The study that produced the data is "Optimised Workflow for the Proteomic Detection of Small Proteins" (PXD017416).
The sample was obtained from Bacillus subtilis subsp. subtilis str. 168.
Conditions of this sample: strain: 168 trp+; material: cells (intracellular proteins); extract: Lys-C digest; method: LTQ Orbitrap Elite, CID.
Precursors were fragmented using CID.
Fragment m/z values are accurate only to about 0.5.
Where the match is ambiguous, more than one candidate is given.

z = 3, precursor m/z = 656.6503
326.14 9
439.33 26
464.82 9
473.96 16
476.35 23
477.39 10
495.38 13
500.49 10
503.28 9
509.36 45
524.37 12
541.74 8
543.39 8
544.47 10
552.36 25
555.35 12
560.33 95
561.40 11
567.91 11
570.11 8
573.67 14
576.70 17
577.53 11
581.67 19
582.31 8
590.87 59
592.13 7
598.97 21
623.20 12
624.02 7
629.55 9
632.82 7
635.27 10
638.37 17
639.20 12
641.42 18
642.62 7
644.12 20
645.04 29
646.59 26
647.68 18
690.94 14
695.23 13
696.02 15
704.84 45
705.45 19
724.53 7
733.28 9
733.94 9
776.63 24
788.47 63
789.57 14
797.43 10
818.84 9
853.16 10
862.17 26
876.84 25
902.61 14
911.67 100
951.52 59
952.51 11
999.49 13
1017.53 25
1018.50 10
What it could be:
1. ELRGVEM(ox)DAYEVGQEVK (99%)
Mods: oxidation on M7; Monoisotopic mass: 1966.9306 Da; Intensity explained: 53%; Cleavages seen: 9 of 16; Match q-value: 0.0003; Protein match: Large ribosomal subunit protein uL3 (rplC, P42920); Precursor neutral mass: 1966.929 Da; Order taken from the database: E1-V5, E6-D8, E11-V12
What each peak is:
326.14 9 ?
439.33 26 ?
464.82 9 ?
473.96 16 b8++
476.35 23 y8++
477.39 10 ?
495.38 13 ?
500.49 10 ?
503.28 9 y4+
509.36 45 b9++
524.37 12 ?
541.74 8 ?
543.39 8 ?
544.47 10 ?
552.36 25 ?
555.35 12 b5+
560.33 95 y5+
561.40 11 y5+ isotope
567.91 11 ?
570.11 8 ?
573.67 14 ?
576.70 17 ?
577.53 11 ?
581.67 19 ?
582.31 8 ?
590.87 59 b10++
592.13 7 ?
598.97 21 ?
623.20 12 ?
624.02 7 ?
629.55 9 ?
632.82 7 ?
635.27 10 ?
638.37 17 ?
639.20 12 ?
641.42 18 y6-H2O+
642.62 7 ?
644.12 20 ?
645.04 29 ?
646.59 26 ?
647.68 18 ?
690.94 14 ?
695.23 13 ?
696.02 15 ?
704.84 45 b12++
705.45 19 ?
724.53 7 b13-H2O++
733.28 9 b13++
733.94 9 ?
776.63 24 ?
788.47 63 y7+
789.57 14 y7+ isotope
797.43 10 b14++
818.84 9 ?
853.16 10 ?
862.17 26 b15++
876.84 25 ?
902.61 14 ?
911.67 100 b16++
951.52 59 y8+
952.51 11 y8+ isotope
999.49 13 ?
1017.53 25 b9+
1018.50 10 b9+ isotope